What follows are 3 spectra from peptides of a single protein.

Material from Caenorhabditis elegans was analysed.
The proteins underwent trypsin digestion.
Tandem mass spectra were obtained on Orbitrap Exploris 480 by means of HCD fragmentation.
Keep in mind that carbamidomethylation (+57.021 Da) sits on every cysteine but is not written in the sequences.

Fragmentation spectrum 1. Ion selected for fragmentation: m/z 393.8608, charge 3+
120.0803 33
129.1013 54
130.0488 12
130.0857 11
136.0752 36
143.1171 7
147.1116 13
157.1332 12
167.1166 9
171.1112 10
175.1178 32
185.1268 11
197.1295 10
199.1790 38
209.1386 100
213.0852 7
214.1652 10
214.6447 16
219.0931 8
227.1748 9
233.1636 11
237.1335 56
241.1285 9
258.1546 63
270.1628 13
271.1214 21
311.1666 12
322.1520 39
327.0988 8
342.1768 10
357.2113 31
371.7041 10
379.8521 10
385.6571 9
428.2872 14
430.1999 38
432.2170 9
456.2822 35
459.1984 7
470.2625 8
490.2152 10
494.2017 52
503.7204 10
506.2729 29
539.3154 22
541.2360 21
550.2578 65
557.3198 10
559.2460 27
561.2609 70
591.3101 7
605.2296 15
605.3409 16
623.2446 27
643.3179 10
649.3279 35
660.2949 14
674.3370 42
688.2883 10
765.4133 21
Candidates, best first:
#1 KLDVTEGDM[Oxidation]R | firm, 99%
Annotation: 175.12 y(1) | 219.09 y(3)^2+ | 258.15 y(2)-64 | 270.16 b(5)-18^2+ | 322.15 y(2) | 357.21 b(3) | 428.29 a(4) | 430.20 y(4)-64 | 456.28 b(4) | 494.20 y(4) | 539.32 b(5)-18 | 557.32 b(5) | 559.25 y(5)-64 | 605.23 y(5)-18 | 623.24 y(5) | 660.29 y(6)-64

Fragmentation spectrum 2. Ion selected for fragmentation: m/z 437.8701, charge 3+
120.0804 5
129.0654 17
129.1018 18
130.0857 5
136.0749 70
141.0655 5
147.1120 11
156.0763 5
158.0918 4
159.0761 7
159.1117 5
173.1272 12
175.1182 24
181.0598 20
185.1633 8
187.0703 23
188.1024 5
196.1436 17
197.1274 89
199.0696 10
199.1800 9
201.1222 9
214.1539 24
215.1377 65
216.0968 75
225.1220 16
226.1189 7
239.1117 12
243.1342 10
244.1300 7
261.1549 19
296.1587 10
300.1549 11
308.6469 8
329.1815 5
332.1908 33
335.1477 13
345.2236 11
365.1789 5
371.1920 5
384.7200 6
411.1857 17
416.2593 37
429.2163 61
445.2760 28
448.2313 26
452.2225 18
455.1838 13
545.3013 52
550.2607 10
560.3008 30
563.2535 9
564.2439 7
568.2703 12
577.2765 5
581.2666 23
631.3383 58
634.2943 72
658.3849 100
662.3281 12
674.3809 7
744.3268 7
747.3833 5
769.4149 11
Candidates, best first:
#1 THESLYENYR | firm, 99%
Annotation: 136.07 imm Y | 158.09 y(1)-17 | 175.12 y(1) | 239.11 b(2) | 452.22 y(3) | 455.18 b(4) | 550.26 b(5)-18 | 563.25 y(4)-18 | 564.24 y(4)-17 | 568.27 b(5) | 581.27 y(4) | 744.33 y(5)

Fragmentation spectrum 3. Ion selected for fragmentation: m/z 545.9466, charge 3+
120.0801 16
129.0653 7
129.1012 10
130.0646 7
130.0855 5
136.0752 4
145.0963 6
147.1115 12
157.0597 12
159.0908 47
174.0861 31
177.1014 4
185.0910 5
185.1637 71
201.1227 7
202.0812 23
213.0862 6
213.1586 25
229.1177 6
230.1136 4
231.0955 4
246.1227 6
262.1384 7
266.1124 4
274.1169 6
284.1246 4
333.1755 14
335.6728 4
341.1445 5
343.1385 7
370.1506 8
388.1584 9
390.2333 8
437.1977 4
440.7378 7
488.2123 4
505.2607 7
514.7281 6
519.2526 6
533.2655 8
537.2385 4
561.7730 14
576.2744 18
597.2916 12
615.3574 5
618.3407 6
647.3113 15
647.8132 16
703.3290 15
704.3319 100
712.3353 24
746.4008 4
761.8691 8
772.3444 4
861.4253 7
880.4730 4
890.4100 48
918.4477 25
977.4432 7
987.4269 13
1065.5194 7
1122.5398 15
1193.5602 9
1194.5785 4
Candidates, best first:
#1 LVETAGFGDQLDKDK | firm, 99%
Annotation: 120.08 imm F | 129.07 internal AG | 129.10 y(1)-18 | 130.09 y(1)-17 | 147.11 y(1) | 185.16 a(2) | 201.12 internal VE-28 | 213.09 internal ET-18 | 213.16 b(2) | 229.12 internal VE | 230.11 internal TAG | 231.10 internal ET | 262.14 y(2) | 390.23 y(3) | 505.26 y(4) | 533.27 y(9)^2+ | 561.77 y(10)^2+ | 597.29 y(11)^2+ | 618.34 y(5) | 647.81 y(12)^2+ | 703.33 y(13)-18^2+ | 712.34 y(13)^2+ | 746.40 y(6) | 761.87 y(14)^2+ | 861.43 y(7) | 890.41 b(9) | 918.45 y(8) | 1065.52 y(9) | 1122.54 y(10) | 1193.56 y(11)

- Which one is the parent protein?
  Septin-type G domain-containing protein (unc-61, Q8I4C9).

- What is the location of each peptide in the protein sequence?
  LVETAGFGDQLDKDK (225-239), THESLYENYR (417-426), KLDVTEGDMR (473-482).

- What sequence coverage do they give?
  They cover 7% of the protein, 35 of its 530 residues.